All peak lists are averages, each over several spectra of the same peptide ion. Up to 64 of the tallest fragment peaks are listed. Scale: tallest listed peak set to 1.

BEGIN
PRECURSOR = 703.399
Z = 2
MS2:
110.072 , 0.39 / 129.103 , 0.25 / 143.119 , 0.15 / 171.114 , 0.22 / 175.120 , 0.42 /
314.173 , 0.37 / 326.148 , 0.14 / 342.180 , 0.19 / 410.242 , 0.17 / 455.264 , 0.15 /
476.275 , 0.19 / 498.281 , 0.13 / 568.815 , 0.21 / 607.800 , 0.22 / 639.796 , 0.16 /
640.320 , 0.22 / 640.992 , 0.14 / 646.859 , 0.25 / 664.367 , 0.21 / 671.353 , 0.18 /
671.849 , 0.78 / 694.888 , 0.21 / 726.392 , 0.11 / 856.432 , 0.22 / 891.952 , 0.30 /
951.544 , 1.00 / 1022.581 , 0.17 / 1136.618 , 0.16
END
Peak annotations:
175.120,y(1) +R
498.281,y(4) +SVH
726.392,y(6) +EV
951.544,y(8) +PK
476.275,y(8) 2+
1022.581,y(9) +A
1136.618,y(10) +N
568.815,y(10) 2+
646.859,y(12) 2+ +GV
171.114,b(2) +IG
455.264,b(5) +VNA
143.119,a(2)
694.888,p-NH3 2+
342.180,int. GVNA
110.072,H immonium
Suggested sequence: IGVNAPKEVSVHR
How sure: confident
PTMs: none
Elemental formula: C61H104N20O18
Bonds covered: 8 of 12
Order not shown by the fragments: P6-K7, E8-V9, S10-H12

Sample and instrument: The sample under study is from Escherichia coli. Note that fragmentation was by HCD.